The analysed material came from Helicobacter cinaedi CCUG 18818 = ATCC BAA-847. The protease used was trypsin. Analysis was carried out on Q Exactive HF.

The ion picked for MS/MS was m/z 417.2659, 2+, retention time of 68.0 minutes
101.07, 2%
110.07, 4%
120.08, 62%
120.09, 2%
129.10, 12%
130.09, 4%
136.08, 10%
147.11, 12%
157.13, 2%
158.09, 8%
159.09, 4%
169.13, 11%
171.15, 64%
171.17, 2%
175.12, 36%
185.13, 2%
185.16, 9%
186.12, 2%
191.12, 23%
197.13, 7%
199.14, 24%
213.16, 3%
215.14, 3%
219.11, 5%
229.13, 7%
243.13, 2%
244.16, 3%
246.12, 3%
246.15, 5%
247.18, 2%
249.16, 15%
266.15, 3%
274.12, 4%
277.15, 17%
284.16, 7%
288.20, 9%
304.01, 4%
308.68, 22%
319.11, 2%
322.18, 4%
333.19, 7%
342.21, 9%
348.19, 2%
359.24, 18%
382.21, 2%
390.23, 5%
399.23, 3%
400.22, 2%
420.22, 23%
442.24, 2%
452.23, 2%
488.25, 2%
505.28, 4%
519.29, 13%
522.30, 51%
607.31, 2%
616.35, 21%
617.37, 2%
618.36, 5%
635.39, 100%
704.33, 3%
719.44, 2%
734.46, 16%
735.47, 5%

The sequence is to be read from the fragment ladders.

For precursor m/z 417.2659 and charge 2+: neutral mass 832.517 Da.

y series, C-terminal residue first, counted from water plus a proton (19.018):
y1 175.12: +156.10 = R
y2 246.15: +71.03 = A
y3 359.24: +113.09 = L/I
y4 522.30: +163.06 = Y
y5 635.39: +113.09 = L/I
y6 734.46: +99.07 = V
Last y ion to whole peptide (MH+): 99.06 = V

The peptide that matches is VVIYLAR, with a calculated mass of 832.517 Da. The masses do not tell L from I, so that choice is not read from the ladders.

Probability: 99%
Assigned peaks: imm. Y = 136.08, int LA-28 = 157.13, y1-17 = 158.09, a2 = 171.15, y1 = 175.12, int LA = 185.13, int VI-28 = 185.16, b2 = 199.14, int VI = 213.16, y2-17 = 229.13, y2 = 246.15, int IY-28 = 249.16, int IY = 277.15, y3-17 = 342.21, int YLA = 348.19, y3 = 359.24, y4-17 = 505.28, y4 = 522.30, y5-17 = 618.36, y5 = 635.39, y6 = 734.46